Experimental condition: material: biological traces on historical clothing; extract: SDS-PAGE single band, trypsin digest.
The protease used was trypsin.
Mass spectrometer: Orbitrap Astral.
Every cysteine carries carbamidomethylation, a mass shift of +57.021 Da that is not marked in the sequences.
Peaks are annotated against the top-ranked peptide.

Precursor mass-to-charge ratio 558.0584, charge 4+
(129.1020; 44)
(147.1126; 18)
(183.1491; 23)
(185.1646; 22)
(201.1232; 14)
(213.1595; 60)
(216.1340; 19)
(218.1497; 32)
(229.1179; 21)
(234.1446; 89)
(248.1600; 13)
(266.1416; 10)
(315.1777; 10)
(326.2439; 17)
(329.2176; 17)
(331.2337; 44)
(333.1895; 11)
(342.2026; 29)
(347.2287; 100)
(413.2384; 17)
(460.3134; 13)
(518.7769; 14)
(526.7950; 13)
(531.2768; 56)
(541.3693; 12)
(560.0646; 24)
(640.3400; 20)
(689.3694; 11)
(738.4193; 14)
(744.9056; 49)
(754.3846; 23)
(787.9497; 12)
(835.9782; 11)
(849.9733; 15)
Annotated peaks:
mz,ion
129.1020,y1-H2O
147.1126,y1
248.1600,y2
266.1416,y5²⁺
315.1777,b3
531.2768,y5
640.3400,b6
738.4193,y14²⁺
744.9056,b14²⁺
754.3846,b7
849.9733,b16²⁺
Rank 1: TGRPVENPGQRPAKPLPGETK (fairly high)
Modified residues: none | Formula: C96H161N31O30 | Calculated monoisotopic mass: 2228.2026 Da | Mass error: +0.9 ppm | Bonds covered: 7 of 20 | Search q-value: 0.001 | Measured neutral mass: 2228.204 Da